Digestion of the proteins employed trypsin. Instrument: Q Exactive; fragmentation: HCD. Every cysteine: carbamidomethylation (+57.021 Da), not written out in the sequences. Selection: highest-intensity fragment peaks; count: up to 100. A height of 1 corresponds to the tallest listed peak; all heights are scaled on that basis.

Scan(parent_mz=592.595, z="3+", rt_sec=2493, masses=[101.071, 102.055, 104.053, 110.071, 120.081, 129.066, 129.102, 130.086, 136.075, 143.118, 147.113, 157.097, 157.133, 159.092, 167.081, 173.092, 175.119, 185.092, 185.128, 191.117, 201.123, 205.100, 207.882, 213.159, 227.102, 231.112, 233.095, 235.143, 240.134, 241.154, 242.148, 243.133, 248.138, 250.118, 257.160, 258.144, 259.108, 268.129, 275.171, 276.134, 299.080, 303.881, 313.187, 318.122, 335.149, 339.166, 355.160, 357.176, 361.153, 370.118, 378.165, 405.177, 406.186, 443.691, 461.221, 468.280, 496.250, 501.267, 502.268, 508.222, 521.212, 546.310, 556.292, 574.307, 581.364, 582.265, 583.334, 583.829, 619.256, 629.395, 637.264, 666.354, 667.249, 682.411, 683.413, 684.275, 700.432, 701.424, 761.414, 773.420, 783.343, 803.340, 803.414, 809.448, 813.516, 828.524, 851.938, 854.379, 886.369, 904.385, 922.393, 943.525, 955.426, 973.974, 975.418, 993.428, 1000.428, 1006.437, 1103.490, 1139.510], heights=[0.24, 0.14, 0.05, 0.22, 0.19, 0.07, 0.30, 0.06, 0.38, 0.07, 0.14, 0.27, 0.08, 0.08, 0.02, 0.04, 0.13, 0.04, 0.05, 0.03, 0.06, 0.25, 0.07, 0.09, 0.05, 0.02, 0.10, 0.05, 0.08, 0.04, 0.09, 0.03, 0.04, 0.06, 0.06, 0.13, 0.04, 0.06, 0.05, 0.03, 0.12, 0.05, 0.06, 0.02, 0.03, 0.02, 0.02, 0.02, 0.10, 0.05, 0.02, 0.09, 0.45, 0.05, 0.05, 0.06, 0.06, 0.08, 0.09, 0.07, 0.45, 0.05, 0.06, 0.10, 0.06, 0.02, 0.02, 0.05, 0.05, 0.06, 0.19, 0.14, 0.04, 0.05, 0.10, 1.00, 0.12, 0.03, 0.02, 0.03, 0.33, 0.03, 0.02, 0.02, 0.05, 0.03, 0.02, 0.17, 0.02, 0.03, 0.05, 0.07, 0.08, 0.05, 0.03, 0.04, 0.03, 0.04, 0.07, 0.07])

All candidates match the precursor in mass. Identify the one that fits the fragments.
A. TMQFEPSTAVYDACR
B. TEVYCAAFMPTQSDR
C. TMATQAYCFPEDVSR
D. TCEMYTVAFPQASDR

A, which is TMQFEPSTAVYDACR.

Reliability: 99%
Assigned peaks: 175.119 [y1], 335.149 [y2], 406.186 [y3], 521.212 [y4], 684.275 [y5], 783.343 [y6], 854.379 [y7], 955.426 [y8], 1139.510 [y10], 233.095 [b2], 361.153 [b3], 508.222 [b4], 637.264 [b5], 922.393 [b8], 993.428 [b9], 318.122 [y2-17], 667.249 [y5-17], 619.256 [b5-18], 803.340 [b7-18], 904.385 [b8-18], 975.418 [b9-18], 205.100 [a2], 157.097 [internal-PS-28], 167.081 [internal-PS-18], 173.092 [internal-TA], 185.092 [internal-PS], 227.102 [internal-EP], 248.138 [internal-QF-28], 276.134 [internal-QF], 357.176 [internal-PSTA], 378.165 [internal-VYD], 405.177 [internal-QFE], 101.071 [imm. Q], 102.055 [imm. E], 104.053 [imm. M], 120.081 [imm. F], 136.075 [imm. Y]